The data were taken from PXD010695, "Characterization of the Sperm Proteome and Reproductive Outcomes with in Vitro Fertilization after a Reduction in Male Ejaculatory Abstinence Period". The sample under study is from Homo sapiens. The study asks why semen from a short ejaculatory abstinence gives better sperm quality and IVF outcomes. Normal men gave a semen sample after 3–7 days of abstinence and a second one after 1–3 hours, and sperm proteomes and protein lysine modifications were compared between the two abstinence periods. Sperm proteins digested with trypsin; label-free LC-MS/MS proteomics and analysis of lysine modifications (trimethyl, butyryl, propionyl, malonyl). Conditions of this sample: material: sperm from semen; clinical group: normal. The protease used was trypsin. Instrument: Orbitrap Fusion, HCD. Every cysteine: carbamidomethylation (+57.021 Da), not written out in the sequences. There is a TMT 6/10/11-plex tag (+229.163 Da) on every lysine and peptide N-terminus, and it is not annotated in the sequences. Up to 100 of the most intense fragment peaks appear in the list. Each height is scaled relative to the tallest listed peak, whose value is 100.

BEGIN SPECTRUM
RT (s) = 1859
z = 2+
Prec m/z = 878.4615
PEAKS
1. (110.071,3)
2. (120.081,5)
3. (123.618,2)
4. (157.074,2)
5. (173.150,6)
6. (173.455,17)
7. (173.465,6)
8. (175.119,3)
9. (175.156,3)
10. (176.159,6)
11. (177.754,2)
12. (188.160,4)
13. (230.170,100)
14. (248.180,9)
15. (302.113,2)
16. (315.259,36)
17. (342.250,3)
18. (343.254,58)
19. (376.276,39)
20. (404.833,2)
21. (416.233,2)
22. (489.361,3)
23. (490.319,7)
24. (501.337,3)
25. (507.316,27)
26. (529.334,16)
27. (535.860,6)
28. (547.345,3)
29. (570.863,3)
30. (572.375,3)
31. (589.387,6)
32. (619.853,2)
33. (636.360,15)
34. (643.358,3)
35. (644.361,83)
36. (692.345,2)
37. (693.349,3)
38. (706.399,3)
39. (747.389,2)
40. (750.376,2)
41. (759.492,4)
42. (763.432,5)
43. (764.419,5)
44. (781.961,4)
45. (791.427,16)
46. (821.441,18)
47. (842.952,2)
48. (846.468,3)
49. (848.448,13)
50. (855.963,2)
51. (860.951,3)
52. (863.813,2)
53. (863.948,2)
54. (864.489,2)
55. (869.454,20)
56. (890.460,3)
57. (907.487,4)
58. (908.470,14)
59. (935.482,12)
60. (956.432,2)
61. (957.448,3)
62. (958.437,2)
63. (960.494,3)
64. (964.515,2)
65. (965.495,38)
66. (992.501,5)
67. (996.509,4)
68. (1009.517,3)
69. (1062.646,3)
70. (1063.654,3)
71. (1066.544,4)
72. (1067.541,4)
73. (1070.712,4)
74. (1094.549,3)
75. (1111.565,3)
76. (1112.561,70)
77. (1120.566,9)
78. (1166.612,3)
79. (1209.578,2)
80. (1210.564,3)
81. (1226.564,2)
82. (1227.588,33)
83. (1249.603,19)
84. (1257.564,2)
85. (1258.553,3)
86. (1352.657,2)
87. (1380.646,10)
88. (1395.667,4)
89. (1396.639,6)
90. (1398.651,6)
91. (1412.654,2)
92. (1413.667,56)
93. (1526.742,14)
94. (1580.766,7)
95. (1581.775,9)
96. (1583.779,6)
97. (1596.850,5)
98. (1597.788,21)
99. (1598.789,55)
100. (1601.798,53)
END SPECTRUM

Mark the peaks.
[(376.276, "y1 +K"), (507.316, "y2 +M"), (636.360, "y3 +E"), (764.419, "y4 +Q"), (821.441, "y5 +G"), (908.470, "y6 +S"), (965.495, "y7 +G"), (1112.561, "y8 +F"), (1227.588, "y9 +D"), (1413.667, "y10 +W"), (343.254, "b1 +I"), (529.334, "b2 +W"), (644.361, "b3 +D"), (791.427, "b4 +F"), (848.448, "b5 +G"), (935.482, "b6 +S"), (992.501, "b7 +G"), (1120.566, "b8 +Q"), (1249.603, "b9 +E"), (1380.646, "b10 +M"), (747.389, "y4-NH3"), (890.460, "y6-H2O"), (1094.549, "y8-H2O"), (1209.578, "y9-H2O"), (1210.564, "y9-NH3"), (1395.667, "y10-H2O"), (1396.639, "y10-NH3"), (315.259, "a1"), (501.337, "a2"), (763.432, "a4"), (907.487, "a6"), (964.515, "a7"), (1352.657, "a10"), (869.454, "p-H2O++"), (302.113, "int(WD)"), (120.081, "F immonium"), (230.170, "whole tag")]

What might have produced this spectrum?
{"IWDFGSGQEMK": 0.99}
Another precursor seems to contribute: GEFEGFVAVVNK [z=2] - b2 416.233, y2 490.319, y3 589.387, b4 692.345, y5 759.492, y8 1062.646, b8 1066.544